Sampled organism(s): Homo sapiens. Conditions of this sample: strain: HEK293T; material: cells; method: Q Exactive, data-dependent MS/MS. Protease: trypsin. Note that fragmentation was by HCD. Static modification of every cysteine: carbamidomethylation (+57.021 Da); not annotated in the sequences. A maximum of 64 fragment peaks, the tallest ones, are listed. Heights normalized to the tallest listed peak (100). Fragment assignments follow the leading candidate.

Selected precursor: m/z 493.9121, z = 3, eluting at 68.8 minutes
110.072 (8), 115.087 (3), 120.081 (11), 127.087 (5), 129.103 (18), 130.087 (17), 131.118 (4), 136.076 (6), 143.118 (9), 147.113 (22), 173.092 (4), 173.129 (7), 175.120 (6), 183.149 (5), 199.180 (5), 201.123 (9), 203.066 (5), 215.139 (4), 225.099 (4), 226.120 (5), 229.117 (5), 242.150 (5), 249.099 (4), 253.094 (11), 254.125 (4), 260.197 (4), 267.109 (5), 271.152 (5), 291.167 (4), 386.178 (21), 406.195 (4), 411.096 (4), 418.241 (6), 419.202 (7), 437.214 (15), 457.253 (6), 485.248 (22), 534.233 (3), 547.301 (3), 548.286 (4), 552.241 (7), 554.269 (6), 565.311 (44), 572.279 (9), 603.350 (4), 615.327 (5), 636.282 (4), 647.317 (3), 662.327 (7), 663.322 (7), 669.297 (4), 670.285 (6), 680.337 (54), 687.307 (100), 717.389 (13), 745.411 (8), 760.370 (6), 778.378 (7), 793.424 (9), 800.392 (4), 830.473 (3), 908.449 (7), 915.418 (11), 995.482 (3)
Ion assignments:
147.113: y1 +K
418.241: y3 +RD
565.311: y4 +F
680.337: y5 +D
793.424: y6 +L
908.449: y7 +D
995.482: y8 +S
271.152: b2 +NR
386.178: b3 +D
485.248: b4 +V
572.279: b5 +S
687.307: b6 +D
800.392: b7 +L
915.418: b8 +D
129.103: y1-H2O
130.087: y1-NH3
547.301: y4-H2O
548.286: y4-NH3
662.327: y5-H2O
254.125: b2-NH3
554.269: b5-H2O
669.297: b6-H2O
670.285: b6-NH3
457.253: a4
201.123: internal-DL-CO
203.066: internal-SD
229.117: internal-DL
419.202: internal-DFR
534.233: internal-DFRD
120.081: Imm-F
First choice: NRDVSDLDFRDK - firm, 99%
Mods: none; Molecular formula: C61H98N20O23; Monoisotopic mass: 1478.7114 Da; Mass error: +2.1 ppm; Share of listed intensity explained: 69%; Protein: RNA-binding protein 6 (RBM6, P78332); Location: 217-228; Precursor neutral mass: 1478.714 Da
Probable co-eluting peptide: AVEHMFETEDGSK, charge 3, m/z 493.89; its peaks: y3 291.167, y4 406.195, b4 437.214, y6 636.282